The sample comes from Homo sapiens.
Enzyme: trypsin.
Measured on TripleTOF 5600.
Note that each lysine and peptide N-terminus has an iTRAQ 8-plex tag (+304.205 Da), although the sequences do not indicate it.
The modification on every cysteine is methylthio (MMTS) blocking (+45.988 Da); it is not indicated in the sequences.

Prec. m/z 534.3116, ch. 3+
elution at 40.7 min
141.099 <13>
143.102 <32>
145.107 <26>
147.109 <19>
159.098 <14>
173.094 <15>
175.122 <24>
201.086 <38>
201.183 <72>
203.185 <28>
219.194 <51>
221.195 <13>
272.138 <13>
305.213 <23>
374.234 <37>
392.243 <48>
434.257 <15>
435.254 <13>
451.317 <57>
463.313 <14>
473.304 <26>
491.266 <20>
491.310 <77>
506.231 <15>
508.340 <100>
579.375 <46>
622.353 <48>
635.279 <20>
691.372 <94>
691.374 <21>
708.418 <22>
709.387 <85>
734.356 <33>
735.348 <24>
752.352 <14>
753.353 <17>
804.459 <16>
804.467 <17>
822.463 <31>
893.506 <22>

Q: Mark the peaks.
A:
int AE 201.086
tag ion 305.213
b1 392.243
y1 451.317
a2 463.313
b2-H2O 473.304
b2 491.310
y2 508.340
y3 579.375
b3 622.353
b4-H2O 691.374
y4 708.418
b4 709.387
b5-H2O 804.459
b5 822.463
b6 893.506

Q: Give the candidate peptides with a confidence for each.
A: SVMSLAEAGK, probability 99%

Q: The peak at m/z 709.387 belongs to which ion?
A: The m/z 709.387 peak is b4, meaning the first 4 residues (SVMS), charge 1+.

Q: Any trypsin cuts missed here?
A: No site was missed.

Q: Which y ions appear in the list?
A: y1, y2, y3 and y4.